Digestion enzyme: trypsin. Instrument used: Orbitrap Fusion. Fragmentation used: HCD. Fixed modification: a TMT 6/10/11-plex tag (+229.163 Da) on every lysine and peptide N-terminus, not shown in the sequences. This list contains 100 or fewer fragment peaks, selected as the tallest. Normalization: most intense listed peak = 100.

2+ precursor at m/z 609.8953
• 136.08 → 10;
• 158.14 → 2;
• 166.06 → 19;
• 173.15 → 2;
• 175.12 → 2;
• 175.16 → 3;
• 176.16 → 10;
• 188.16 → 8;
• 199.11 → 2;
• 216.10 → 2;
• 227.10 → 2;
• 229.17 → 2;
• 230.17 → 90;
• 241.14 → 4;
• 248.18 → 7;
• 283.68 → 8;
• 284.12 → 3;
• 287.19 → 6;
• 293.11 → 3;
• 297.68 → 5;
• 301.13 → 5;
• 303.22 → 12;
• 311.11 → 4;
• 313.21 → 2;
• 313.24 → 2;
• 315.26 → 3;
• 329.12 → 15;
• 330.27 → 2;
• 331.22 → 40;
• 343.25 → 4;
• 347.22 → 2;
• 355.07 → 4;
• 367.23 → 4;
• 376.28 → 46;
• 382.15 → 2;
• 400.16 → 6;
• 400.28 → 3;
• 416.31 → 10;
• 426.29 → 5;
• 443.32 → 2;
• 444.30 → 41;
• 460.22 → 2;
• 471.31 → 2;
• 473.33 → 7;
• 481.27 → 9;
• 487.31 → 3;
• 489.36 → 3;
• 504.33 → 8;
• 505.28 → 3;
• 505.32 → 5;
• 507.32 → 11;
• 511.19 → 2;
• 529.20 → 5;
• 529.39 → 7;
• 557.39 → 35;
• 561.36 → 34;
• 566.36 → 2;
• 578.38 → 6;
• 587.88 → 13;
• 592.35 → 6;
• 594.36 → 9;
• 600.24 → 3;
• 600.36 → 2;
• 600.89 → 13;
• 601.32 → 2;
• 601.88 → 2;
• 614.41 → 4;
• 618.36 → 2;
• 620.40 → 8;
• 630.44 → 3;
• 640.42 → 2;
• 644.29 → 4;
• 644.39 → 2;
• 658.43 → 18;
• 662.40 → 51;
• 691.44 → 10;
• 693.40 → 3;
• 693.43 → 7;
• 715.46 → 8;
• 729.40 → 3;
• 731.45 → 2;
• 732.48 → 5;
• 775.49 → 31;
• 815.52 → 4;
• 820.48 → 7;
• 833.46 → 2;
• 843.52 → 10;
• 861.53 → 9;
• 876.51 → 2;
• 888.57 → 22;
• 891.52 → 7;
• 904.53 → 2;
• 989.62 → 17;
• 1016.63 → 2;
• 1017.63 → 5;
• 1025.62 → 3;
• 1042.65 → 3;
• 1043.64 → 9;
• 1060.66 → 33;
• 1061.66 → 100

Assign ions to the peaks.
  376.28 y1 +K
  504.33 y2 +Q
  561.36 y3 +G
  662.40 y4 +T
  775.49 y5 +L
  888.57 y6 +L
  331.22 b1 +T
  444.30 b2 +L
  557.39 b3 +L
  658.43 b4 +T
  715.46 b5 +G
  843.52 b6 +Q
  487.31 y2-NH3
  644.39 y4-H2O
  426.29 b2-H2O
  640.42 b4-H2O
  303.22 a1
  416.31 a2
  529.39 a3
  630.44 a4
  815.52 a6
  600.89 p-H2O 2+
  230.17 whole tag

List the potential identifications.
TLLTGQK
Match confidence: high, 99%